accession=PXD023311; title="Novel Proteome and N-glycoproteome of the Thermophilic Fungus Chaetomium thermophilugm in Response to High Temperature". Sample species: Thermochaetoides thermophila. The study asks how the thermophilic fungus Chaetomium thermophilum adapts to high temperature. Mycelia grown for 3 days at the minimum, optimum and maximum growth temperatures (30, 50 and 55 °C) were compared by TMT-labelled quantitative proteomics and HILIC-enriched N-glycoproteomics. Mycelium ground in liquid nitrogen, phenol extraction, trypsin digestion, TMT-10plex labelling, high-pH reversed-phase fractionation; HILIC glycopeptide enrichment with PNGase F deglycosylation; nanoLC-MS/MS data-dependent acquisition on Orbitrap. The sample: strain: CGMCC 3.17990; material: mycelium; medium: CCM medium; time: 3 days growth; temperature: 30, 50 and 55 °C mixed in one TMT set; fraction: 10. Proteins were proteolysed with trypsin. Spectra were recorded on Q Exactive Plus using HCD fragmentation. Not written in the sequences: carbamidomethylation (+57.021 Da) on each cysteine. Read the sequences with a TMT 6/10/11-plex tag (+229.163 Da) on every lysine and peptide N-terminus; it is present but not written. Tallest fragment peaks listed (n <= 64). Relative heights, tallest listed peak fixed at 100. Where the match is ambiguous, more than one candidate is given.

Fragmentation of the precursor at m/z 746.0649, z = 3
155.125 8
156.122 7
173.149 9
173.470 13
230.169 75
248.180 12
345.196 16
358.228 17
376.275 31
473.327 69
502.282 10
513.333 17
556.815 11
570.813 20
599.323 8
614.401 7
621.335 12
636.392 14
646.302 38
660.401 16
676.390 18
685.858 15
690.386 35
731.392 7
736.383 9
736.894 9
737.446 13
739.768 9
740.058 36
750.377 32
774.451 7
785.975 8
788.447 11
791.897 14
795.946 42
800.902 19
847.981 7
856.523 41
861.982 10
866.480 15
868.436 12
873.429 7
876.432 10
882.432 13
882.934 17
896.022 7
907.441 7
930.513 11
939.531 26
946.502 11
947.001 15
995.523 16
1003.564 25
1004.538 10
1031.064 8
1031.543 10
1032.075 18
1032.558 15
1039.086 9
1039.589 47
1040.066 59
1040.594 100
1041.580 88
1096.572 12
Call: DWDKHTEETYPK
Confidence: almost certain
Modified residues: only the fixed ones; Molecular formula: C93[13C]12H157N20[15N]3O30; Explained intensity: 43%; Species: Chaetomium thermophilum; Neutral mass: 2235.173 Da; Residues whose order the peaks leave open: W2-D3
Fragment matches: {"cleaved tag": 230.169, "b1": 345.196, "y1": 376.275, "y2": 473.327, "b4 2+": 502.282, "b5 2+": 570.813, "b6 2+": 621.335, "y3": 636.392, "b3": 646.302, "b7 2+": 685.858, "parent-H2O 3+": 740.058, "b8 2+": 750.377, "b9-H2O 2+": 791.897, "y9 2+": 795.946, "b9 2+": 800.902, "y5": 866.480, "b10-H2O 2+": 873.429, "b10 2+": 882.432, "b10 2+ iso1": 882.934, "y11 2+": 946.502, "y11 2+ iso1": 947.001, "y6": 995.523, "b4": 1003.564, "y7": 1096.572}